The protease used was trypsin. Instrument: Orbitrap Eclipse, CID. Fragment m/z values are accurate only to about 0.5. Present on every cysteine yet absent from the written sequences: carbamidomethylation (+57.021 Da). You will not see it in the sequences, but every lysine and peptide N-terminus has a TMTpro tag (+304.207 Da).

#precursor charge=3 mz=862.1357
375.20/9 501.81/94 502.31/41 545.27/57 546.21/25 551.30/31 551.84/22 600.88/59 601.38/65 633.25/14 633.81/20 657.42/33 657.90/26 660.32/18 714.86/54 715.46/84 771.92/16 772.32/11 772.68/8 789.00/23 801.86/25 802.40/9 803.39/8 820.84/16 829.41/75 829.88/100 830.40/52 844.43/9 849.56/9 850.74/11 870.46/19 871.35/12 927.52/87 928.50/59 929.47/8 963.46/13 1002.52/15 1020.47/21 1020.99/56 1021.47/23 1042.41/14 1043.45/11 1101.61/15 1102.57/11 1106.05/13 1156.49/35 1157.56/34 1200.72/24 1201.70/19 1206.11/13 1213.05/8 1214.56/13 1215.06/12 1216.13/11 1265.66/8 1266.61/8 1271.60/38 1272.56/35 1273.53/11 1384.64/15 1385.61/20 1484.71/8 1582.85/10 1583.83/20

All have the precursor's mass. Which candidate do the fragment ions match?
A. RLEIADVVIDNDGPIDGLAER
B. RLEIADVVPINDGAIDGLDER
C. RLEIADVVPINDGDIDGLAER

Candidate A. Totals of matched b and y ions: 25 for A, 11 for B and 17 for C.

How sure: 0.99
Fragment annotation:
375.20 → y3
501.81 → b6^2+
545.27 → y5
546.21 → y5 iso1
551.30 → b7^2+
600.88 → b8^2+
657.42 → b9^2+
660.32 → y6
714.86 → b10^2+
771.92 → b11^2+
829.88 → b12^2+
870.46 → y8
871.35 → y8 iso1
927.52 → y9
928.50 → y9 iso1
963.46 → b15^2+
1002.52 → b6
1020.99 → b16^2+
1042.41 → y10
1043.45 → y10 iso1
1101.61 → b7
1102.57 → b7 iso1
1106.05 → b18^2+
1156.49 → y11
1200.72 → b8
1201.70 → b8 iso1
1206.11 → b20^2+
1271.60 → y12
1272.56 → y12 iso1
1384.64 → y13
1582.85 → y15